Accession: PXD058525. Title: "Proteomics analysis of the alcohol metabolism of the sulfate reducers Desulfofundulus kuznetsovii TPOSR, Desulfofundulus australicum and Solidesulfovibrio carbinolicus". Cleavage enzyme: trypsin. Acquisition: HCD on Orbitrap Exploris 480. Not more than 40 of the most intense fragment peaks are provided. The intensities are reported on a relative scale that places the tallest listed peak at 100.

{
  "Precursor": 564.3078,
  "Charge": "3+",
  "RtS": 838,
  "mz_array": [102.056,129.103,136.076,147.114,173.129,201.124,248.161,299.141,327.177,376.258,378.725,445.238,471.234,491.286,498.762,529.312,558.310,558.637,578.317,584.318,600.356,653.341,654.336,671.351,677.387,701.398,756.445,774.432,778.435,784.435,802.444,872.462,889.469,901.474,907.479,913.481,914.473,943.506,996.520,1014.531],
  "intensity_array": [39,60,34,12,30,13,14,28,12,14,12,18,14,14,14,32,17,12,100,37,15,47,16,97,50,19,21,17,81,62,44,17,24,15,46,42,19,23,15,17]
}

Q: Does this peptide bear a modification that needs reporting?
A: No reportable modification.

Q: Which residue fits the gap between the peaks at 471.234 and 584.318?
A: The gap comes to 113.084. The residue that fits is leucine or isoleucine (L/I), residue mass 113.084.

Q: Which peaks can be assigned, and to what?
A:
ion	m/z
a1	102.056
y1-H2O	129.103
y1	147.114
int(LS-CO)	173.129
int(LS)	201.124
y2	248.161
b6-H2O(2+)	327.177
y3	376.258
y8-H2O(2+)	445.238
b4	471.234
y4	491.286
b9-H2O(2+)	498.762
precursor-NH3(3+)	558.637
y5	578.317
b5	584.318
b6-H2O	653.341
b6	671.351
y6	677.387
a7	756.445
y7	778.435
b7	784.435
y8-H2O	889.469
y8	907.479
b8	913.481
b9-H2O	996.520
b9	1014.531

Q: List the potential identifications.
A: ERQGLSLETVSDKTK, firm